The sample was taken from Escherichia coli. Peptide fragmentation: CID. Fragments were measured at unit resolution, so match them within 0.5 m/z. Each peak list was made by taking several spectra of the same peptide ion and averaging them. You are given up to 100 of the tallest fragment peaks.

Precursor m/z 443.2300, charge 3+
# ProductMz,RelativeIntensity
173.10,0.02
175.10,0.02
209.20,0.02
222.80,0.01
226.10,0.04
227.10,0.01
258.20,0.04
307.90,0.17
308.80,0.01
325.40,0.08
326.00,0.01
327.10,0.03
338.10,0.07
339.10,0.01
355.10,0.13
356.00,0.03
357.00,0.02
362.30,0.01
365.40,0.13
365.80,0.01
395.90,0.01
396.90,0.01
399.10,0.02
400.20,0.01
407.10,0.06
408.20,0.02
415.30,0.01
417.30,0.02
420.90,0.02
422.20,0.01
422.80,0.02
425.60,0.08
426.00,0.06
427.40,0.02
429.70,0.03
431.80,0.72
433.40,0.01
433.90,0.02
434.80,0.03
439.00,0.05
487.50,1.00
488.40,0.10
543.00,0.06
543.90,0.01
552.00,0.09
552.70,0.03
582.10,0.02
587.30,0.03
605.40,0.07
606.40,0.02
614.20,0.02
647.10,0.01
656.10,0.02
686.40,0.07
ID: E[Glu->pyro-Glu]NEPFDVALRR, confident
Elemental formula: C58H90N18O18
Monoisotopic mass: 1326.6680 Da
Matched intensity: 53%
Bond coverage: 6 of 10
Protein match: Small ribosomal subunit protein bS21 (rpsU, P68679)
Position in protein: 8-18
Marked peaks: 226.10 b2, 258.20 y4(2+), 307.90 y5(2+), 325.40 y8(3+), 327.10 a3, 338.10 b3-NH3, 355.10 b3, 356.00 b3 13C, 365.40 y6(2+), 407.10 b7(2+), 439.00 y7(2+), 487.50 y8(2+), 552.00 y9(2+)